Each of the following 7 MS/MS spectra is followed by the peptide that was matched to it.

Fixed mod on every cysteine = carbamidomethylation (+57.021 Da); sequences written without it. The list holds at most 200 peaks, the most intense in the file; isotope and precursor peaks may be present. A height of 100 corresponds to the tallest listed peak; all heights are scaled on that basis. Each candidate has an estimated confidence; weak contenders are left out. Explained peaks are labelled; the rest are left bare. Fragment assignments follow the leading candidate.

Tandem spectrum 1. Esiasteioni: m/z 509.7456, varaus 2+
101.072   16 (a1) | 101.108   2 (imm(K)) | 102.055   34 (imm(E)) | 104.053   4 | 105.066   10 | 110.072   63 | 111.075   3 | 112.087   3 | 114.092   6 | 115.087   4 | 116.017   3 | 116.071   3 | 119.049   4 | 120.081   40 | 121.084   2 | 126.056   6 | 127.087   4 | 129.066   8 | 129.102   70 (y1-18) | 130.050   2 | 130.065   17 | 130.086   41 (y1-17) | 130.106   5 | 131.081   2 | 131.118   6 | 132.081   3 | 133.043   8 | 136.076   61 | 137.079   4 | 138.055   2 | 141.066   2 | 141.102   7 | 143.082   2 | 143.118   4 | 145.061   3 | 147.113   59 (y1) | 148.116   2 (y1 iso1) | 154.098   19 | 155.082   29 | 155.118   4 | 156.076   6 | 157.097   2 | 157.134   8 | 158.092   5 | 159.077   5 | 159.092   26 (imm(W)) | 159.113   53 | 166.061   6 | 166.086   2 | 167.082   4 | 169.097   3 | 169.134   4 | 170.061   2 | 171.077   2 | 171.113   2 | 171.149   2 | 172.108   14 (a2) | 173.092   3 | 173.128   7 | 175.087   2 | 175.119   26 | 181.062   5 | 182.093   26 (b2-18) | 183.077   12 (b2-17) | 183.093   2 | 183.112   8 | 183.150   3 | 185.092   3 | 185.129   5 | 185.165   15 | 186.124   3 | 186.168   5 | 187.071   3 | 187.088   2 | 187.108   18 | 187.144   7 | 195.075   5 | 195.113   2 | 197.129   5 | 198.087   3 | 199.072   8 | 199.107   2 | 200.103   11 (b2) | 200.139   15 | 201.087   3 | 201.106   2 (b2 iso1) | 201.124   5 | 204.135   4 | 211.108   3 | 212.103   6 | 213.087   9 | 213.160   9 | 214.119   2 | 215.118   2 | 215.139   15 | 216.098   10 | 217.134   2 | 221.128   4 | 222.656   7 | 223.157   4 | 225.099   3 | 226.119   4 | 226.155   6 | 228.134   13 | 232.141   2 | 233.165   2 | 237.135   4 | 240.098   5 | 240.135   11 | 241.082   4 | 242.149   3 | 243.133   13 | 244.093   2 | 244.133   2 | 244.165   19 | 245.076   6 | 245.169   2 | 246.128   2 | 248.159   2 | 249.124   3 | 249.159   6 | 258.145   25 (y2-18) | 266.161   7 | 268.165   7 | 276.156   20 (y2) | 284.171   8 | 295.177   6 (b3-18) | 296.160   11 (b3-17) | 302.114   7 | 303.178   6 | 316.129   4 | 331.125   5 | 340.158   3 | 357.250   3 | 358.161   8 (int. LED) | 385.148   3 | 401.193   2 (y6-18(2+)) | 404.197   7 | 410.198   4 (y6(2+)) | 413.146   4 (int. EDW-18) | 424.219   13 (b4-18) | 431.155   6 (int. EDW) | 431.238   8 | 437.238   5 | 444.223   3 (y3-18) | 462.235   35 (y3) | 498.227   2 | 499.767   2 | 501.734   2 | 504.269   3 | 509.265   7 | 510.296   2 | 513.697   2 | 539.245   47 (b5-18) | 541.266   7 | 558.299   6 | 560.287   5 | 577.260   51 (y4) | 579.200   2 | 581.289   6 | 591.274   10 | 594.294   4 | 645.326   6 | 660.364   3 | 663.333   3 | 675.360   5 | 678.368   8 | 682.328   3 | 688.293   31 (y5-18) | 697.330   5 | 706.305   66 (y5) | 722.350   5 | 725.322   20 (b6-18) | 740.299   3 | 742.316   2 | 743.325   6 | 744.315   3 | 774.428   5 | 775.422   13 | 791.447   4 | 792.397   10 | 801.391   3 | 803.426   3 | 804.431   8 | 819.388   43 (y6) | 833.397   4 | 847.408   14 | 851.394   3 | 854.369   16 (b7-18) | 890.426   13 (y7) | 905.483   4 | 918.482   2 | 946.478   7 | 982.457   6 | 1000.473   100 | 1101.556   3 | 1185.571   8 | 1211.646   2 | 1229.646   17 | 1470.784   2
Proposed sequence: QALEDWEK
Estimated confidence: 99%
Monoisotopic mass: 1017.4767 Da
Order not shown by the fragments: none

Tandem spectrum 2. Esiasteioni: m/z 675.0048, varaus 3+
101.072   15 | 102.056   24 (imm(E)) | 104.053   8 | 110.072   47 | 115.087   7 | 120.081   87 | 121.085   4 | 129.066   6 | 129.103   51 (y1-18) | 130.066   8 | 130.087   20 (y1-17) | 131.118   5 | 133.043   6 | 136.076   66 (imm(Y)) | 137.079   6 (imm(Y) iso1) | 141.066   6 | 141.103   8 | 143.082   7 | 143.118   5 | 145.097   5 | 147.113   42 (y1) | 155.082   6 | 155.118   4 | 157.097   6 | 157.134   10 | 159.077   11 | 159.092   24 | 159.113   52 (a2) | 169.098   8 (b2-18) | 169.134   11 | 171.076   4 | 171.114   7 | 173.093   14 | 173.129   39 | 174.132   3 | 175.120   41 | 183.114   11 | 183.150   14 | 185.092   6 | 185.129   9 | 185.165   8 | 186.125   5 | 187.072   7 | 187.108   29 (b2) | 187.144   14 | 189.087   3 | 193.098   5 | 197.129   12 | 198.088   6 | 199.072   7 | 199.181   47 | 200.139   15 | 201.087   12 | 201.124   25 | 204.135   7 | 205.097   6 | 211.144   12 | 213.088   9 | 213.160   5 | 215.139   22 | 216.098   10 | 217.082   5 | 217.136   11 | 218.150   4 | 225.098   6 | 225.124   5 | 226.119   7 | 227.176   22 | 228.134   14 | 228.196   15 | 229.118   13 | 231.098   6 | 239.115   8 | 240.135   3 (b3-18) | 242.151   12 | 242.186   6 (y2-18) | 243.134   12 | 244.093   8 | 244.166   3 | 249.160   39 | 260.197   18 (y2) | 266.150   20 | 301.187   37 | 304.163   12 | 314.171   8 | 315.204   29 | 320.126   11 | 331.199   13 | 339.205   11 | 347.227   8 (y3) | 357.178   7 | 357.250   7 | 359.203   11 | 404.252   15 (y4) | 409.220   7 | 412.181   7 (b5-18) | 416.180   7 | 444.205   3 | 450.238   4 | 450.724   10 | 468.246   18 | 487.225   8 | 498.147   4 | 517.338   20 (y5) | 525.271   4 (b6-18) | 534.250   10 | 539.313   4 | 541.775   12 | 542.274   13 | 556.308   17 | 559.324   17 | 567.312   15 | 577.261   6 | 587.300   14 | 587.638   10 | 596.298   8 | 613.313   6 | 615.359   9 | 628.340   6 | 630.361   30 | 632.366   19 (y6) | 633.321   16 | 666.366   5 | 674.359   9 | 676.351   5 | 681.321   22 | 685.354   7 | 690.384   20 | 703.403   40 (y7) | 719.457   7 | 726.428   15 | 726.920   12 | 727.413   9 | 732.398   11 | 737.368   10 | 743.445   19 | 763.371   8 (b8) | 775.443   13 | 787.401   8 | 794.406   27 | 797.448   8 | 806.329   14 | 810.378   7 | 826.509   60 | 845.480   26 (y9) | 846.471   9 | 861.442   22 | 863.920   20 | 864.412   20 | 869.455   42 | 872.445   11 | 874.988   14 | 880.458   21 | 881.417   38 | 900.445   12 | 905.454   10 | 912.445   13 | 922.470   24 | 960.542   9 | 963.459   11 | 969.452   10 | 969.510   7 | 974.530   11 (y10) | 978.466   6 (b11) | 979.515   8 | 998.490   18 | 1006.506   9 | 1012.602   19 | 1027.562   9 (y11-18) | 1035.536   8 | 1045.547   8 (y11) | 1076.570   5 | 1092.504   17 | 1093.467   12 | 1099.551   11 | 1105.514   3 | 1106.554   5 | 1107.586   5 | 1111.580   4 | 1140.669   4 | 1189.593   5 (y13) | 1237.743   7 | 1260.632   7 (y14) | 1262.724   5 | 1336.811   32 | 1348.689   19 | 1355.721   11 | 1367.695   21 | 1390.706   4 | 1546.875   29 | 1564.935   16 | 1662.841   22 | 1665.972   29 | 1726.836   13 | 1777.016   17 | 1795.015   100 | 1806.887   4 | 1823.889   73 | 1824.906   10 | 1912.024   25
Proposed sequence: SVADGIGYAGSAEAAADLGSIK
Estimated confidence: 90%
Monoisotopic mass: 2021.9906 Da
Order not shown by the fragments: S1-V2, A3-Y8, G10-S11

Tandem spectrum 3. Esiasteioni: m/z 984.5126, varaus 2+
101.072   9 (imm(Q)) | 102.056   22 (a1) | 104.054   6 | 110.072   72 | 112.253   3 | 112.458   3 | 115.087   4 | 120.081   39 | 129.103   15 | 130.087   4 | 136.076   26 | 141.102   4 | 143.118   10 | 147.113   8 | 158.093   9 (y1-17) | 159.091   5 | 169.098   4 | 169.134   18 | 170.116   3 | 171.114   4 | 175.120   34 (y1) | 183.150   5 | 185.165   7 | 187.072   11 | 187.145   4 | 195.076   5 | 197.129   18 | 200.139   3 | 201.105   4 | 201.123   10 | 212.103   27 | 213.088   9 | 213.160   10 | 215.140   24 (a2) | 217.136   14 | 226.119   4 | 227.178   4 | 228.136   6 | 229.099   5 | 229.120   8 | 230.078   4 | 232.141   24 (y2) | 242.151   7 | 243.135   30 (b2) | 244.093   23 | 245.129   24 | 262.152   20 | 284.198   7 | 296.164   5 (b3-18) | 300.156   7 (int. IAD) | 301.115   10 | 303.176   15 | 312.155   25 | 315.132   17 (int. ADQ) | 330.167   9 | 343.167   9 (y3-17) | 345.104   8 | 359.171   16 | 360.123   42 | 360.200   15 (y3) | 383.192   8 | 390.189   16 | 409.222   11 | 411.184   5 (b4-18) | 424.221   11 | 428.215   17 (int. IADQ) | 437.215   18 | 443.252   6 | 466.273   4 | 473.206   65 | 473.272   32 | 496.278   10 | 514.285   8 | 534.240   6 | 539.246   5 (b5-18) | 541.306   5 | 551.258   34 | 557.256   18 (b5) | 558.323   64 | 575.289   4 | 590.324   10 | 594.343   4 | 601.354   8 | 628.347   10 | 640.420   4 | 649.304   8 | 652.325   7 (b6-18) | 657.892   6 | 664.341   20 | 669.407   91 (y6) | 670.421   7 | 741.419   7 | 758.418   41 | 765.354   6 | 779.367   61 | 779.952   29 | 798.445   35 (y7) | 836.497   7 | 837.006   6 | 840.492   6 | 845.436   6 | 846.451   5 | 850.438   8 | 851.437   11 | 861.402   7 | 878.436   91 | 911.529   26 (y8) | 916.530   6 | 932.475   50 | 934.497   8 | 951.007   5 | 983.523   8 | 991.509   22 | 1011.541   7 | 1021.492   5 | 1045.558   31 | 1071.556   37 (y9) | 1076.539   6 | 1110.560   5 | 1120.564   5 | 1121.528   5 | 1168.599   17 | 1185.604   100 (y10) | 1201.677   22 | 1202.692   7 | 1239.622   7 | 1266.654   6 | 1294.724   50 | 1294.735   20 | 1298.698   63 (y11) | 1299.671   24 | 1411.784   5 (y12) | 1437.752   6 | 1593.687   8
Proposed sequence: EIADQILNCLEPVLQGR
Estimated confidence: 99%
Monoisotopic mass: 1967.0146 Da
Order not shown by the fragments: E1-I2, A3-Q5, P12-L14

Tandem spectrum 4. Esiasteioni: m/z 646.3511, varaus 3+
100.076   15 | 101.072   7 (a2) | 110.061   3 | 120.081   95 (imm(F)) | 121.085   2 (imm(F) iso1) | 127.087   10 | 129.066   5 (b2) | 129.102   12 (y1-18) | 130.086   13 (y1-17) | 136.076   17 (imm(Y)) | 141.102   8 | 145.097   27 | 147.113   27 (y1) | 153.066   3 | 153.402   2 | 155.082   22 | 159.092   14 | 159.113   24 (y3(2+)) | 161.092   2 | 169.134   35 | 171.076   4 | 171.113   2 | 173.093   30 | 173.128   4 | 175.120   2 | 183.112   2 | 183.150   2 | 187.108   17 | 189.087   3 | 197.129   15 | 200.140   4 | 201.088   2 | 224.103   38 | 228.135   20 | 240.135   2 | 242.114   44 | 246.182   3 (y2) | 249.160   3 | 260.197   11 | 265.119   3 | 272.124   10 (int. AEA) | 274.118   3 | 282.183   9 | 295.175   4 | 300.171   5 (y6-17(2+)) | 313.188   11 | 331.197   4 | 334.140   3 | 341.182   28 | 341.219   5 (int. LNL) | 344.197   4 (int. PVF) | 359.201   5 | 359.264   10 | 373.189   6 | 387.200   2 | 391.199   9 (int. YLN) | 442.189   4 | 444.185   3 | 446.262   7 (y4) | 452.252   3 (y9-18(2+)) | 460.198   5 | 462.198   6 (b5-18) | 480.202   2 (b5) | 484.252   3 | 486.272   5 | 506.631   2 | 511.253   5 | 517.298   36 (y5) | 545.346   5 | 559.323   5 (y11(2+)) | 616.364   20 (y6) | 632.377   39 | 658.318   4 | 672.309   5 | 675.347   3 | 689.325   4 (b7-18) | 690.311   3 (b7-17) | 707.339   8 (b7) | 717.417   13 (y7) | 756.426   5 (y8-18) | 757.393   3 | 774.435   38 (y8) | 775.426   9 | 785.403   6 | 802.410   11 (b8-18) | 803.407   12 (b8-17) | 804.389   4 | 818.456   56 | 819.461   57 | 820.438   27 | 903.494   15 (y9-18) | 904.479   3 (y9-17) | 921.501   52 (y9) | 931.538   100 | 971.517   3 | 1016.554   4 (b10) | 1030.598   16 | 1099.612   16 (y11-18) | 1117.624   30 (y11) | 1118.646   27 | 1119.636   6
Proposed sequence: AGSTYLNLPVFGTVAEAVK
Estimated confidence: 99%
Monoisotopic mass: 1936.0306 Da
Order not shown by the fragments: A1-G2, S3-Y5, L6-N7, P9-V10

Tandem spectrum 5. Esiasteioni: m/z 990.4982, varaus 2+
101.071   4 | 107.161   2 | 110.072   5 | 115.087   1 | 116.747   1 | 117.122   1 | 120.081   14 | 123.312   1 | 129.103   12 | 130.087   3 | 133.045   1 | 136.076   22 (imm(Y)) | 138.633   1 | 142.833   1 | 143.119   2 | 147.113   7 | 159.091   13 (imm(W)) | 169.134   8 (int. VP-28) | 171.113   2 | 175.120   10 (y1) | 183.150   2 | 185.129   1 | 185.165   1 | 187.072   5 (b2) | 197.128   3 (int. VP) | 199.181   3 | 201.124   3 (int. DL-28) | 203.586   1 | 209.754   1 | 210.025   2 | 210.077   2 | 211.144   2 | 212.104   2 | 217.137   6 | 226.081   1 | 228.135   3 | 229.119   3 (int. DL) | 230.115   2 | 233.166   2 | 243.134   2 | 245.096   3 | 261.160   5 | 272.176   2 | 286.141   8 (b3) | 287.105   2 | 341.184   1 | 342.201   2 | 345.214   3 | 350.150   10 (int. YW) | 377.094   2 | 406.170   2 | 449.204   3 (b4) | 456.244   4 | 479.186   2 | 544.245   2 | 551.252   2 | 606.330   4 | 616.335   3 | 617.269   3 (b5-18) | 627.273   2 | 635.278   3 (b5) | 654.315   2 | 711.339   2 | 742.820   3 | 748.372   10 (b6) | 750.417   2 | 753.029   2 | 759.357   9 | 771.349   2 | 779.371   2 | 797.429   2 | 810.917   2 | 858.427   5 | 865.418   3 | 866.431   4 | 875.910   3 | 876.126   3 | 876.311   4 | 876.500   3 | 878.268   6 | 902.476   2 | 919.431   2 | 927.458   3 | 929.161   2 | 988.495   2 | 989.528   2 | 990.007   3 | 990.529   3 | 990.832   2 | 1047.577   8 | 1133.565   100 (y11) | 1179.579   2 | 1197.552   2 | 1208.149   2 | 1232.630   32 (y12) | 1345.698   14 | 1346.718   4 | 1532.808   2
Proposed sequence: EGVYWIVPSADLTGVMSR
Estimated confidence: 90%
Monoisotopic mass: 1978.9822 Da
Order not shown by the fragments: E1-G2, P8-S17

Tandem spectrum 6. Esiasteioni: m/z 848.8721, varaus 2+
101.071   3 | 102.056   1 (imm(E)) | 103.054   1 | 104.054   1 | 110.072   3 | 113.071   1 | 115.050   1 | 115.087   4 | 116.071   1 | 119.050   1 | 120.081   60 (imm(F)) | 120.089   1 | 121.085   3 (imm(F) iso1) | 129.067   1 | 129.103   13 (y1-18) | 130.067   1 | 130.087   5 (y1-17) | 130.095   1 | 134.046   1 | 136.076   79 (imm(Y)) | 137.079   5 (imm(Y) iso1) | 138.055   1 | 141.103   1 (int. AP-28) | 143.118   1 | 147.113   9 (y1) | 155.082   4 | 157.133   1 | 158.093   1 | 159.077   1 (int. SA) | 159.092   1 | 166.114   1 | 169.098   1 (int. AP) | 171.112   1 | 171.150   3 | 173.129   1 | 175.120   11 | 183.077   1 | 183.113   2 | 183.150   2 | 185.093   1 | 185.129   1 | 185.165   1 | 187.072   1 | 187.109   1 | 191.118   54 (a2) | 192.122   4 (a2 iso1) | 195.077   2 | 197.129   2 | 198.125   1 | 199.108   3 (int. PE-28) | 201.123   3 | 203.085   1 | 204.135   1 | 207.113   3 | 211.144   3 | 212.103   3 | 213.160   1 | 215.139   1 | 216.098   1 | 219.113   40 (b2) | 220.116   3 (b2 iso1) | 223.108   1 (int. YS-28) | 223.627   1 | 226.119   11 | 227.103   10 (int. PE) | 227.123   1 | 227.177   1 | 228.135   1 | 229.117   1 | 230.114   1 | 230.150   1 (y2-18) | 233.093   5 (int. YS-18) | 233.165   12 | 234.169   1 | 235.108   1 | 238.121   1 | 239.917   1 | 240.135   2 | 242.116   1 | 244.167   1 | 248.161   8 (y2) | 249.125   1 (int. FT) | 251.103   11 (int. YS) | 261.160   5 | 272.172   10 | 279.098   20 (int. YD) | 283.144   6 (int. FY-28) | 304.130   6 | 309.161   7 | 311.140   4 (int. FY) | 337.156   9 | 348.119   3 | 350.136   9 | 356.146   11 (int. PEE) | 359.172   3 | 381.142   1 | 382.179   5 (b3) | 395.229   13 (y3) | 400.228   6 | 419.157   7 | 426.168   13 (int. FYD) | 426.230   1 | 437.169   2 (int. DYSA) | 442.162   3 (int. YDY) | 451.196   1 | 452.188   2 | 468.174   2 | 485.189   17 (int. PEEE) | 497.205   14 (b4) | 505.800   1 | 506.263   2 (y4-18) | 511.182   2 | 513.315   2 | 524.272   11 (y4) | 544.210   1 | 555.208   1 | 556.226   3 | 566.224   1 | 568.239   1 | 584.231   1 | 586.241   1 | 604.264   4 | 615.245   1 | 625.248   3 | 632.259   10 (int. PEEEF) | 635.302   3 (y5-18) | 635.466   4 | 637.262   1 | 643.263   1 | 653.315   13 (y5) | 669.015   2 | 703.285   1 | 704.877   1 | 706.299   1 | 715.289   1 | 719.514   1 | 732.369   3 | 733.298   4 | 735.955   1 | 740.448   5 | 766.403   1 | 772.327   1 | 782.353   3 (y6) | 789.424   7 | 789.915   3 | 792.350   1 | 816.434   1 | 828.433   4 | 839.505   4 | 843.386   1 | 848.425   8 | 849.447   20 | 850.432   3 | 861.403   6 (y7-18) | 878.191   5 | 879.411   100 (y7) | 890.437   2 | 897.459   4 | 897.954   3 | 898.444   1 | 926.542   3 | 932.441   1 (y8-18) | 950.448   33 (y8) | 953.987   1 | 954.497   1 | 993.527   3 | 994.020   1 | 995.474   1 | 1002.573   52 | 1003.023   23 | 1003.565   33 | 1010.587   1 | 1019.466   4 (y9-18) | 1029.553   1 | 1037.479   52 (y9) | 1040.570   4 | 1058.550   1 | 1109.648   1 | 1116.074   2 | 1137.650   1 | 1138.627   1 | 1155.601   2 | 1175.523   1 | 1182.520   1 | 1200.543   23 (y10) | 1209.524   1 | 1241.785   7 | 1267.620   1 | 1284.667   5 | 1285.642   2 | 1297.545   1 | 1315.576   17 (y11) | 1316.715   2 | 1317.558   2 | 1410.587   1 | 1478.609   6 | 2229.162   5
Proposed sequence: AFYDYSAPEEEFTK
Estimated confidence: 99%
Monoisotopic mass: 1695.7304 Da
Order not shown by the fragments: A1-F2

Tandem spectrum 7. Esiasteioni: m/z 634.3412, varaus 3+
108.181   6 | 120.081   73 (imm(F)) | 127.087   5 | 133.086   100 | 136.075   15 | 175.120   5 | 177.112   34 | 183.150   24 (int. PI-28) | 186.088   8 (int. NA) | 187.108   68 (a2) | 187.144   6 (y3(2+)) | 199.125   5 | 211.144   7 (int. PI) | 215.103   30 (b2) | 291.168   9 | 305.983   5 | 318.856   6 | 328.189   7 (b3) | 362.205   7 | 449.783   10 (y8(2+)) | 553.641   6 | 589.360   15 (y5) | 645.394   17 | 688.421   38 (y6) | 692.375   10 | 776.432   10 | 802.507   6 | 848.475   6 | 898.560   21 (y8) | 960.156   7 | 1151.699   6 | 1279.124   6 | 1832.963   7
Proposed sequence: DVLNFNANDPIVSELLK
Estimated confidence: 90%
Monoisotopic mass: 1899.9942 Da
Order not shown by the fragments: D1-V2, N4-D9, P10-I11, S13-E14, L15-K17

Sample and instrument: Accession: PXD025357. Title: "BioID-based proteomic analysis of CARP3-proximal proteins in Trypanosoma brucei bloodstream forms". Taxonomy: Trypanosoma brucei. Cleaved with trypsin. The instrument was Q Exactive. Peaks come from MaxQuant's processed lists, in which most multiply charged fragments are given as 1+.